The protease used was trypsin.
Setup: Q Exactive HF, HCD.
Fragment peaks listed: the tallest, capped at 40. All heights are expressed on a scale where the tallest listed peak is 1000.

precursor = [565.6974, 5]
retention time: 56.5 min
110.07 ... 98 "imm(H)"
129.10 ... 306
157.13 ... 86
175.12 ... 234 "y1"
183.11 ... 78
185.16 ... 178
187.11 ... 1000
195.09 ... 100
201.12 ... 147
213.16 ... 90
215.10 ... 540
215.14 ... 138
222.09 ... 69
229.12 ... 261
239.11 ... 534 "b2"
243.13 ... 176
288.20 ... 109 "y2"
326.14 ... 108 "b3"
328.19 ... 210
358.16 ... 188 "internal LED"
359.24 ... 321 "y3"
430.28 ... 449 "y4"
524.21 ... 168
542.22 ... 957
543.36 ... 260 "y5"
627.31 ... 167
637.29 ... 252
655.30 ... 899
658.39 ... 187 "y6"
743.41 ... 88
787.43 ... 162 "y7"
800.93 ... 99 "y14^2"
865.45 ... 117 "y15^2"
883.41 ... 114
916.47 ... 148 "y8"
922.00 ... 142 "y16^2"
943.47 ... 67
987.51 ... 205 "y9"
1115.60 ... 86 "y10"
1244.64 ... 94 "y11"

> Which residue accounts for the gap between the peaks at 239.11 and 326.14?
A residue mass of 87.03, that of serine (S), matches the observed gap of 87.03.

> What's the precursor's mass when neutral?
Using (m/z − 1.00728) × 5, the mass is 2823.451 Da.

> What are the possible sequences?
  THSSDILDLLEDLKEKAEEDLAALR [0.99]

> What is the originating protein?
EF-hand domain-containing protein (PCOR1329_LOCUS14376, A0ABN9QUT7, Prorocentrum cordatum), residues 257 to 281.

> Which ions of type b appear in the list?
b2 and b3.

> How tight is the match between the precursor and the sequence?
We calculate m/z 565.6973, so the error is +0.2 ppm.